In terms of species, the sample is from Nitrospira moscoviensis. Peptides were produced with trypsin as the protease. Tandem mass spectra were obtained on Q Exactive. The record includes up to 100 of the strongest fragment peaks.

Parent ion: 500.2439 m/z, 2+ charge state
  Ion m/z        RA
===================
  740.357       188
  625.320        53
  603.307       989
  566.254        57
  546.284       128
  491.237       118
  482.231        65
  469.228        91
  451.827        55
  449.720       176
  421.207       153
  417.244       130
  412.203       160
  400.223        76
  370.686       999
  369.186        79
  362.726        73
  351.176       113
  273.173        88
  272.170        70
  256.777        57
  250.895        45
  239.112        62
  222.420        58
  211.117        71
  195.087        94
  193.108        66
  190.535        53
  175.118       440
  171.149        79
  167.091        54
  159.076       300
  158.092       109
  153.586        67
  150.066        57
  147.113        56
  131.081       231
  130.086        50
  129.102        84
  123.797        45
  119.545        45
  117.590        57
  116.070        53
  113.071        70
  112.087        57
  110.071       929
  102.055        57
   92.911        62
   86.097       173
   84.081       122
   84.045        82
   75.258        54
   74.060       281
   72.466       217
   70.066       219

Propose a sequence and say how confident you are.
TGTHGELER 99%

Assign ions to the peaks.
{"74.060": "a1", "84.045": "E-18 immonium", "86.097": "L/I immonium", "102.055": "E immonium", "110.071": "H immonium", "112.087": "R-17 immonium", "131.081": "a2", "158.092": "y1-17", "159.076": "b2", "167.091": "int HG-28", "175.118": "y1", "195.087": "int HG", "211.117": "int TH-28", "239.112": "int TH", "370.686": "y6^2", "412.203": "y7-18^2", "417.244": "y3", "421.207": "y7^2", "449.720": "y8^2", "491.237": "precursor-18^2", "546.284": "y4", "603.307": "y5", "740.357": "y6"}

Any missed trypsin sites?
None present.

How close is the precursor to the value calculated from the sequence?
The deviation from the calculated m/z of 500.2463 is -4.9 ppm.

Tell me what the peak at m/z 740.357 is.
m/z 740.357 represents y6, namely the last 6 residues (HGELER), charge 1+.